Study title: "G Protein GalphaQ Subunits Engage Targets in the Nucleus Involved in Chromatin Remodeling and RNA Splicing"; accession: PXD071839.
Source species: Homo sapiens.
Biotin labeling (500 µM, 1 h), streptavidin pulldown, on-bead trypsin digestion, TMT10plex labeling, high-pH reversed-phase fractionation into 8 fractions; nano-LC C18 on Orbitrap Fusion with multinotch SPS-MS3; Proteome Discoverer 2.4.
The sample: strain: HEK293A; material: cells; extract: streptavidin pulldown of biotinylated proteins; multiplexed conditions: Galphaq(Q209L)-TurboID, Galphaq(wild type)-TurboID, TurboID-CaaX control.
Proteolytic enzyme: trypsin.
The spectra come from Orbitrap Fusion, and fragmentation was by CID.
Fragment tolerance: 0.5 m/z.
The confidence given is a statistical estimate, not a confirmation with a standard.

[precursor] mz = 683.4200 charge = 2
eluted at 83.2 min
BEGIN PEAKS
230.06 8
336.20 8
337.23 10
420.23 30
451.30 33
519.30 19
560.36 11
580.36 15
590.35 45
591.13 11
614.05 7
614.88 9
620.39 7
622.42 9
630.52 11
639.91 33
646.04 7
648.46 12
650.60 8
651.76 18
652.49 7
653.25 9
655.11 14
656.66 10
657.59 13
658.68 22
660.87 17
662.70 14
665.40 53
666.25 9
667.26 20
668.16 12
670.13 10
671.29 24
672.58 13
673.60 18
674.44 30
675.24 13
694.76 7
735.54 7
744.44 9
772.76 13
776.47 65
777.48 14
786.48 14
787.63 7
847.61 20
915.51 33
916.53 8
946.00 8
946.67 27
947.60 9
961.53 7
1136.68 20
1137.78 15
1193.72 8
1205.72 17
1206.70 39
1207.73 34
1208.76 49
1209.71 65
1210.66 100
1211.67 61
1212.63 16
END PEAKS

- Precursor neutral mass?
  It is 1364.825 Da, since (m/z − 1.00728) × 2 gives that value.

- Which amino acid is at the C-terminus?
  Lysine, written K.

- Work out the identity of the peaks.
  * 776.47 = y4
* 590.35 = b3
* 451.30 = y1
* 915.51 = b6
* 674.44 = parent-H2O 2+
* 420.23 = b1
* 946.67 = y6
* 847.61 = y5
* 519.30 = b2
* 580.36 = y2
* 777.48 = y4 13C
* 786.48 = b5
* 947.60 = y6 13C
* 916.53 = b6 13C
* 787.63 = b5 13C

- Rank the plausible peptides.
  [TMTpro]-DVAPVEK[TMTpro]
Confidence: 0.95

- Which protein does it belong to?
  Structural maintenance of chromosomes flexible hinge domain-containing protein 1 (SMCHD1, A6NHR9), residues 1020 to 1026.

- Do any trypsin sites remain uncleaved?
  No.

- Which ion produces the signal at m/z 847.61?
  The ion at m/z 847.61 is y5, corresponding to the last 5 residues (APVEK), charge 1+.

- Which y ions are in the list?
  y1, y2, y4, y5 and y6.